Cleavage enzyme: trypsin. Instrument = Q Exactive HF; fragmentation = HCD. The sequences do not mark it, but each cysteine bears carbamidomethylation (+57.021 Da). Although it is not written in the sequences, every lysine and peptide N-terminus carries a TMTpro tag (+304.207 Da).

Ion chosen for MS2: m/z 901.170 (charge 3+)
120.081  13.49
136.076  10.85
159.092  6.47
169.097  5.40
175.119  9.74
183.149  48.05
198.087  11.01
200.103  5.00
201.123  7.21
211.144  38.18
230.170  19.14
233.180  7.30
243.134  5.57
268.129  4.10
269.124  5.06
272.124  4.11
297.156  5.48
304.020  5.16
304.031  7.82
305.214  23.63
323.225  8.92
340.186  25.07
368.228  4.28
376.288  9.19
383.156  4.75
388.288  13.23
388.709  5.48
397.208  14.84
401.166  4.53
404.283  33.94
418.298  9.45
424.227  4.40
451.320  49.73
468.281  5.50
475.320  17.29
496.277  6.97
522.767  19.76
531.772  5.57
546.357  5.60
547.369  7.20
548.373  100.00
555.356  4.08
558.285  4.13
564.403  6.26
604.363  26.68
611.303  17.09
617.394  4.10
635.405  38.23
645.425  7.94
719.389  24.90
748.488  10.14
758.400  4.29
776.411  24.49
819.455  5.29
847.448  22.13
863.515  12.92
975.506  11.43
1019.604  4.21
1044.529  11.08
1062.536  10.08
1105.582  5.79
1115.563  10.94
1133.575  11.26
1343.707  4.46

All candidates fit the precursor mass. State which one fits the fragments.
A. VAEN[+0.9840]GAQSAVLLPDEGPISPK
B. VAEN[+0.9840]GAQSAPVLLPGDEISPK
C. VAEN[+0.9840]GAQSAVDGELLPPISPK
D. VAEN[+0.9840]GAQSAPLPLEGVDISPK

Option D: VAEN[+0.9840]GAQSAPLPLEGVDISPK.

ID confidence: secure
Ions assigned: internal AP = 169.097, internal PL-CO = 183.149, internal AQ = 200.103, internal IS = 201.123, internal PL = 211.144, internal LE = 243.134, internal GVD = 272.124, intact tag = 305.214, internal PLE = 340.186, a1 = 376.288, internal PLEG = 397.208, internal EGVD = 401.166, b1 = 404.283, y1 = 451.320, b2 = 475.320, internal PLEGV = 496.277, y2 = 548.373, b3 = 604.363, internal PLEGVD = 611.303, y3-H2O = 617.394, y3 = 635.405, b4 = 719.389, y4 = 748.488, b5-H2O = 758.400, b5 = 776.411, a6 = 819.455, b6 = 847.448, y5 = 863.515, b7 = 975.506, y7 = 1019.604, b8-H2O = 1044.529, b8 = 1062.536, y19-NH3^2+ = 1105.582, b9-H2O = 1115.563, b9 = 1133.575, b11 = 1343.707